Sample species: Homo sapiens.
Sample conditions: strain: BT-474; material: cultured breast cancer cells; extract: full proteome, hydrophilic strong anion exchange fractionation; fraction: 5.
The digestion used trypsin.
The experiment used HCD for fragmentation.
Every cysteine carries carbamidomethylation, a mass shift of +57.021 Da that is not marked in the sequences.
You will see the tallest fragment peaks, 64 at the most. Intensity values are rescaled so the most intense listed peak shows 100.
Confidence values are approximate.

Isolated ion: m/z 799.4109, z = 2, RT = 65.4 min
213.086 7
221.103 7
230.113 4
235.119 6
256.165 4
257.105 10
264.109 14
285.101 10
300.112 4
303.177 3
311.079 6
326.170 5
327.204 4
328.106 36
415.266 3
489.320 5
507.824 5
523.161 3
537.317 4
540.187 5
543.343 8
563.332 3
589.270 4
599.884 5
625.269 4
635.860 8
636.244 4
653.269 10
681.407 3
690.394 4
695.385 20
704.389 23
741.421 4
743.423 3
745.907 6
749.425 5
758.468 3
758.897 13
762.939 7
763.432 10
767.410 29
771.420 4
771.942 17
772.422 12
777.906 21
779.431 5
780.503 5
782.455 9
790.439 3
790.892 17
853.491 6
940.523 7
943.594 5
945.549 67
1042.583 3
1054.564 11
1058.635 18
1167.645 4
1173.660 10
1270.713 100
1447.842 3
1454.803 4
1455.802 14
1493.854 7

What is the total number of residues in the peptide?
It contains 14 residues.

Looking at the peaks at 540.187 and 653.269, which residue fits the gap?
A residue mass of 113.084, that of leucine or isoleucine (L/I), matches the observed gap of 113.082.

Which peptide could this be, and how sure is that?
[Carbamyl]-M[Oxidation]HPDIPVSVIFGAR
Certainty: confident

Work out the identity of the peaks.
1270.713 is y12; 945.549 is y9; 328.106 is b2; 767.410 is p-CH4SO^2; 704.389 is y13^2; 695.385 is y13-H2O^2; 1058.635 is y10; 790.892 is p-NH3^2; 264.109 is b2-CH4SO; 653.269 is b5; 1173.660 is y11; 635.860 is y12^2; 213.086 is PD internal; 235.119 is HP internal; 326.170 is PDI internal; 540.187 is b4; 749.425 is y7; 300.112 is a2; 589.270 is b5-CH4SO; 303.177 is y3; 563.332 is y5

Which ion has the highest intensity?
At m/z 1270.713 the ion is y12, which denotes the last 12 residues (PDIPVSVIFGAR), charge 1+.

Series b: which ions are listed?
b2, b4 and b5.